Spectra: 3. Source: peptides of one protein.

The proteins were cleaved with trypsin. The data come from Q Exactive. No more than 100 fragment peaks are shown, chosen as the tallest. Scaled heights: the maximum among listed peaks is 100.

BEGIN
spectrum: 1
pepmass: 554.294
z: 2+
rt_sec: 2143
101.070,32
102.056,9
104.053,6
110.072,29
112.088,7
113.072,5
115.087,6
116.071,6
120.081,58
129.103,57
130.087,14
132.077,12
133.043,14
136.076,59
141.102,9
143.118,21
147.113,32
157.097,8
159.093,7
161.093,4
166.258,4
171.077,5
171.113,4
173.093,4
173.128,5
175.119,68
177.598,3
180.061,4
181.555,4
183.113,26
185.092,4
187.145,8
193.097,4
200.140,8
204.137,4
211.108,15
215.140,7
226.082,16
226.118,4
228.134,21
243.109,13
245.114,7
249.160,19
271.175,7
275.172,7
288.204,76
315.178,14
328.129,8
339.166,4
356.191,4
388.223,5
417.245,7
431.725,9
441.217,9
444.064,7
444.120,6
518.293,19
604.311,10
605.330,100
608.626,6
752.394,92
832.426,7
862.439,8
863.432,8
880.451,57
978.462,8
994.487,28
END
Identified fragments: 175.12 is y1 | 288.20 is y2 | 417.25 is y3 | 518.29 is y4 | 605.33 is y5 | 752.39 is y6 | 880.45 is y7 | 994.49 is y8 | 228.13 is b2 | 356.19 is b3 | 271.18 is y2-NH3 | 862.44 is y7-H2O | 863.43 is y7-NH3 | 431.73 is y7-H2O++ | 211.11 is b2-NH3 | 339.17 is b3-NH3 | 200.14 is a2 | 243.11 is int. NQ | 101.07 is imm(Q) | 102.06 is imm(E) | 112.09 is imm(R-NH3) | 120.08 is imm(F)
Hits: {"INQFSTEIR": 0.99}

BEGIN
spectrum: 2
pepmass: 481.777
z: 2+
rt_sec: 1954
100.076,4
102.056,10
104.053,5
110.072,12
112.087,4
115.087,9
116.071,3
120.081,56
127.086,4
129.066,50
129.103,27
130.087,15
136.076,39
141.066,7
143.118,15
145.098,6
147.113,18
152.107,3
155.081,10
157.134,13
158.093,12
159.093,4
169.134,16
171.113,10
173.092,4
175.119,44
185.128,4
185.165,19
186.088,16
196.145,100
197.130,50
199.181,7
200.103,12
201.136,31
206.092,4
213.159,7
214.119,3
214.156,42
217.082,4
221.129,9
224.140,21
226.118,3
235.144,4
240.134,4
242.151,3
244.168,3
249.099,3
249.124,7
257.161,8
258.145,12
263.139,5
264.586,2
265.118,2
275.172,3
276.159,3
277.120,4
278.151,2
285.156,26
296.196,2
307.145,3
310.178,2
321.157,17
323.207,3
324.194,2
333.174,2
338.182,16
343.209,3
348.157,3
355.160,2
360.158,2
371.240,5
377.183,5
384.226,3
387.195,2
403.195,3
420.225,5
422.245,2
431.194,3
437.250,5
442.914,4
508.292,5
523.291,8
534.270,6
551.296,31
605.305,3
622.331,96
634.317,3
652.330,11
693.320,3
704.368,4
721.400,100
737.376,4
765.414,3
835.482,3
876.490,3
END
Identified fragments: 175.12 is y1 | 338.18 is y2 | 437.25 is y3 | 551.30 is y4 | 622.33 is y5 | 721.40 is y6 | 242.15 is b2 | 158.09 is y1-NH3 | 321.16 is y2-NH3 | 420.23 is y3-NH3 | 534.27 is y4-NH3 | 605.31 is y5-NH3 | 704.37 is y6-NH3 | 224.14 is b2-H2O | 323.21 is b3-H2O | 324.19 is b3-NH3 | 508.29 is b5-H2O | 214.16 is a2 | 285.16 is int. VAN | 377.18 is int. NVY | 384.23 is int. VANV | 112.09 is imm(R-NH3) | 136.08 is imm(Y)
Hits: {"QIVANVYR": 0.99}
Probable second peptide in the scan: GAALETFQK, charge 2, m/z 482.76; its peaks: 129.07 is b2 | 147.11 is y1 | 200.10 is b3 | 275.17 is y2 | 523.29 is y4 | 652.33 is y5 | 765.41 is y6

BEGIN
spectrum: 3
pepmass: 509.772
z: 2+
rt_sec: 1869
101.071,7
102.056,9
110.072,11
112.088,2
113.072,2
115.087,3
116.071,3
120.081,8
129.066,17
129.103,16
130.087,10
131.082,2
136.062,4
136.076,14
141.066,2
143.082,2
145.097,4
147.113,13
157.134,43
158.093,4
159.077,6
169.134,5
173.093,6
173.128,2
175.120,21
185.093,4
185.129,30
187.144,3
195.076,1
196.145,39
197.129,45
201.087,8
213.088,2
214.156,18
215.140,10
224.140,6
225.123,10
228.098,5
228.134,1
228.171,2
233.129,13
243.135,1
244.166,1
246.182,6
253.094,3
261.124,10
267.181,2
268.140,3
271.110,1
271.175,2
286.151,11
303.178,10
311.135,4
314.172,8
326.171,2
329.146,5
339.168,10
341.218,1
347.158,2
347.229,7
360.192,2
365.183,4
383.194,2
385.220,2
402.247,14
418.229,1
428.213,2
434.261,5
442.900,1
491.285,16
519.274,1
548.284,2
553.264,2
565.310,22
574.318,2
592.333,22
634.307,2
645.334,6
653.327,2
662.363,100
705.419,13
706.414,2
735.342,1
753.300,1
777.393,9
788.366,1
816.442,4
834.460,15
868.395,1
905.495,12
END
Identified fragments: 175.12 is y1 | 303.18 is y2 | 402.25 is y3 | 565.31 is y4 | 662.36 is y5 | 777.39 is y6 | 158.09 is y1-NH3 | 286.15 is y2-NH3 | 385.22 is y3-NH3 | 548.28 is y4-NH3 | 645.33 is y5-NH3 | 224.14 is b2-H2O | 225.12 is b2-NH3 | 339.17 is b3-H2O | 101.07 is a1 | 214.16 is a2 | 326.17 is int. IDP | 360.19 is int. PYV | 112.09 is imm(R-NH3) | 136.08 is imm(Y)
Hits: {"QIDPYVQR": 0.99}
Probable second peptide in the scan: LAELTGSTVK, charge 2, m/z 509.79; its peaks: 147.11 is y1 | 185.13 is b2 | 246.18 is y2 | 314.17 is b3 | 347.23 is y3 | 434.26 is y4 | 491.29 is y5 | 592.33 is y6 | 705.42 is y7 | 834.46 is y8 | 905.50 is y9

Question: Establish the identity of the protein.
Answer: Flagellar hook-associated protein 2 (HMPREF9195_00386, A0AA87NN87, Treponema medium).

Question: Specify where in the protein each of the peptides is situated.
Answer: INQFSTEIR (46-54), QIVANVYR (498-505), QIDPYVQR (582-589).

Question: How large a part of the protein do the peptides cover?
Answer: The protein has 659 residues and they cover 25 of them (4%).